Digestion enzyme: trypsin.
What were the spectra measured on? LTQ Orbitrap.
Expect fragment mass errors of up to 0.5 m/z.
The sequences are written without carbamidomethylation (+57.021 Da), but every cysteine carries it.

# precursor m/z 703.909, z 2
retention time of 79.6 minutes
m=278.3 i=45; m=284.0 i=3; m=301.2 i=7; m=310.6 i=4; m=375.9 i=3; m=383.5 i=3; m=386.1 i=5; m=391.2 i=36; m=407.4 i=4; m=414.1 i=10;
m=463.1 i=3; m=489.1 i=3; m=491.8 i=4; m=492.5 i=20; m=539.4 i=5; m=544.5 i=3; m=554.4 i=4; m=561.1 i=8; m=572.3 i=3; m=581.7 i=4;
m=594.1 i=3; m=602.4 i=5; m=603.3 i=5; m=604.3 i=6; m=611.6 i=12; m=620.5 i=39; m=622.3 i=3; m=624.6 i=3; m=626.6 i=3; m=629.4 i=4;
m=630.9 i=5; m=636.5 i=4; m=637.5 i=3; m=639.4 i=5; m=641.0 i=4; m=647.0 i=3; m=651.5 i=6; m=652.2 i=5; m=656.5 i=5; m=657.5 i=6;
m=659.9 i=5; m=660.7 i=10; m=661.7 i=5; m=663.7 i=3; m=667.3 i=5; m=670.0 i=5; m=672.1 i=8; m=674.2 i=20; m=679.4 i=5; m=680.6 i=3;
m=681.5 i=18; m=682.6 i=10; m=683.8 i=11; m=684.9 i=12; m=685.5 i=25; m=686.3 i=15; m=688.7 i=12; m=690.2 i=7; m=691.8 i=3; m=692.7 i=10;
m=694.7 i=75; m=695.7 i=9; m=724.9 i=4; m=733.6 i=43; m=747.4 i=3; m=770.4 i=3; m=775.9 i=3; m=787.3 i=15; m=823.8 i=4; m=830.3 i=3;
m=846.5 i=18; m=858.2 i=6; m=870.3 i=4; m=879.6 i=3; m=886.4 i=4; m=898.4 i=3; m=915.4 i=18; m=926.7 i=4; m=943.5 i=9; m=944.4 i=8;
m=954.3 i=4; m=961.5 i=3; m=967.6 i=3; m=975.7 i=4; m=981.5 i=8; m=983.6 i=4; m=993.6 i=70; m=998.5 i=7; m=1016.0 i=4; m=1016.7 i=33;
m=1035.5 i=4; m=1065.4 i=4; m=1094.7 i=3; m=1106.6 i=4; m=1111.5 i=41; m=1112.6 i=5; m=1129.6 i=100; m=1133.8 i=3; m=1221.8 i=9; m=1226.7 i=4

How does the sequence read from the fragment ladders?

With a charge of 2+, the precursor at m/z 703.909 amounts to 1405.803 Da as a neutral molecule.

Starting from water plus a proton (19.018), the y series reads from the C-terminus:
y2 278.3: +259.3 = tentatively C(+57.02) + V, or K/Q + M, order unknown
y3 391.2: +112.9 = L/I
y4 492.5: +101.3 = T
y5 620.5: +128.0 = K/Q
y6 733.6: +113.1 = L/I
y7 846.5: +112.9 = L/I
y8 993.6: +147.1 = F
y9 1106.6: +113.0 = L/I
y10 1221.8: +115.2 = D
The last y ion falls 185.0 short of MH+, which corresponds to tentatively A + N, or G + K/Q, order unknown

From the N-terminus, the b series, with one proton (1.007) as its origin:
b? 414.1: +413.1 = an unread stretch
b? 674.2: +260.1 = tentatively E + M, or F + L/I, or L/I + M(+15.99), or P + Y, order unknown
b? 787.3: +113.1 = L/I
b? 915.4: +128.1 = K/Q
b? 1016.7: +101.3 = T
b? 1129.6: +112.9 = L/I
b? 1226.7: +97.1 = P
Interval from the last b ion to the full peptide (MH+ less H2O): 162.1 = an unread stretch

The steps fix [185.0 Da]DLFLL(K/Q)TLP[162.1 Da], where a mass stands for residues that they leave open. L = Leu or Ile.

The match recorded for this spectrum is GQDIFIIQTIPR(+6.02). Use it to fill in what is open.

GQ weighs 185.080, for the gap of 185.0.
R(+6.02) weighs 162.121, for the gap of 162.1.
Peptide mass: 1405.802 Da (calculated).

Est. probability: 99%
Annotated peaks: 278.3 [y2] | 284.0 [b3-NH3] | 386.1 [a4] | 391.2 [y3] | 414.1 [b4] | 492.5 [y4] | 611.6 [y10²⁺] | 620.5 [y5] | 674.2 [b6] | 694.7 [precursor-H2O²⁺] | 733.6 [y6] | 770.4 [b7-NH3] | 787.3 [b7] | 846.5 [y7] | 898.4 [b8-NH3] | 915.4 [b8] | 993.6 [y8] | 998.5 [b9-H2O] | 1016.7 [b9] | 1106.6 [y9] | 1111.5 [b10-H2O] | 1129.6 [b10] | 1221.8 [y10] | 1226.7 [b11]